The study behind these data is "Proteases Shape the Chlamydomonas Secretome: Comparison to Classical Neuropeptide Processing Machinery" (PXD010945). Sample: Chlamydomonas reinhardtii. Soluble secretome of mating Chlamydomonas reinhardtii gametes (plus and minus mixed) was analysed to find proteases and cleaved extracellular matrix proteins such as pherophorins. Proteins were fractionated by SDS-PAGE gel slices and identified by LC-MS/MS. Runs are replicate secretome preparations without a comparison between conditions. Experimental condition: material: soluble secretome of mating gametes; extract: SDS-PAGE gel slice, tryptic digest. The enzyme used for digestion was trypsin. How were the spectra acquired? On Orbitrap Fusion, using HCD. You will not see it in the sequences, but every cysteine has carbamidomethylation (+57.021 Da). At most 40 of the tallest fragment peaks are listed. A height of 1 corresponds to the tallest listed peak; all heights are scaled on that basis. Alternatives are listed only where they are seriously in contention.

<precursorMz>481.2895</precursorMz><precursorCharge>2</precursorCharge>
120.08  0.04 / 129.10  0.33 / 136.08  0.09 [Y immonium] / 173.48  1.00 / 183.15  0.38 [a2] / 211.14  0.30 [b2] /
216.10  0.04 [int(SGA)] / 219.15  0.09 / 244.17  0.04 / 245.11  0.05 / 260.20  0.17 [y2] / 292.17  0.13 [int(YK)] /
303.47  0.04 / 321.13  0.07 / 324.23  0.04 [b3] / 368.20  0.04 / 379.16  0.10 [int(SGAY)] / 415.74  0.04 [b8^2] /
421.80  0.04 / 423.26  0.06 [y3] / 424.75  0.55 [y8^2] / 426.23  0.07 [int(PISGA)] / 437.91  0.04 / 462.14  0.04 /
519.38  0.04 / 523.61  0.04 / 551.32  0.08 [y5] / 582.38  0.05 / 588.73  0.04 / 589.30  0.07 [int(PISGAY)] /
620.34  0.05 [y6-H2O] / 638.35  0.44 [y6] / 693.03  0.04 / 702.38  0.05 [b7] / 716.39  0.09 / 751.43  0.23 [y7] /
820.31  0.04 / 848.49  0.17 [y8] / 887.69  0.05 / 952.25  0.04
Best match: LPISGAYKI
Conf.: very strong, 99%
Mods: none; Molecular formula: C46H76N10O12; Calculated mass: 960.5644 Da; Precursor error: +0.0 ppm; Cleavages seen: 7 of 8; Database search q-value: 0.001; Observed mass: 960.564 Da; Cleavage: one end was not made by the enzyme; Order not fixed by the main ion series: G5-A6